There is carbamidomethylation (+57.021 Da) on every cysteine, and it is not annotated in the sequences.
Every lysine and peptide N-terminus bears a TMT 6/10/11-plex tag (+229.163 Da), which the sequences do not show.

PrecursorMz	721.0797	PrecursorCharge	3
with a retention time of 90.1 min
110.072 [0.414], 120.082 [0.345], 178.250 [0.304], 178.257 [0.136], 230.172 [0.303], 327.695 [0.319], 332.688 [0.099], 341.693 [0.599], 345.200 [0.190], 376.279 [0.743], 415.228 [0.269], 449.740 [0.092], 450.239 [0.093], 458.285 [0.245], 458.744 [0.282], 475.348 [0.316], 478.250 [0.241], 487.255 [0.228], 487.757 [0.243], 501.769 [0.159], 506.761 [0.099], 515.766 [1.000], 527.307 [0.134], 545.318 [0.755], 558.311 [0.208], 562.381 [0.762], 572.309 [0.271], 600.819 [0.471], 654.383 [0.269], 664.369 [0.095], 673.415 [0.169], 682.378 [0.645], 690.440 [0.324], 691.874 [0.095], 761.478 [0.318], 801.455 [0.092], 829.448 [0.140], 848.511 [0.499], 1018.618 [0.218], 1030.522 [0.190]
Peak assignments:
110.072: imm. H
120.082: imm. F
230.172: intact tag
332.688: b4-H2O++
341.693: b4++
345.200: b1
376.279: y1
415.228: b5++
449.740: b6-H2O++
450.239: b6-H2O++ isotope
458.285: b2
458.744: b6++
475.348: y2
478.250: b7-H2O++
487.255: b7++
487.757: b7++ isotope
506.761: b8-H2O++
515.766: b8++
527.307: b3-H2O
545.318: b3
562.381: y3
572.309: b9++
600.819: b10++
654.383: a4
664.369: b4-H2O
673.415: y4-NH3
682.378: b4
690.440: y4
691.874: b12-H2O++
761.478: y5
801.455: a5
829.448: b5
848.511: y6
1018.618: y8
1030.522: b8
Peptide call: DLSHFSGGLGLSAQSVK 99%
Elemental formula: C90[13C]8H159N23[15N]2O29; Theoretical neutral mass: 2160.1945 Da; Mass error: +10.5 ppm; Bonds covered: 16 of 16; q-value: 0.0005; Protein's organism: Desulfitobacterium hafniense

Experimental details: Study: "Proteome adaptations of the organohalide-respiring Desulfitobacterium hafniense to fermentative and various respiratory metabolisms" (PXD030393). The origin of the sample is Desulfitobacterium hafniense DCB-2. Recorded for this sample: strain: DCB-2; material: cells; extract: OFF-Gel peptide fraction; fraction: 09. The digest was prepared with trypsin. The instrument was Orbitrap Fusion Lumos, and the fragmentation method was HCD.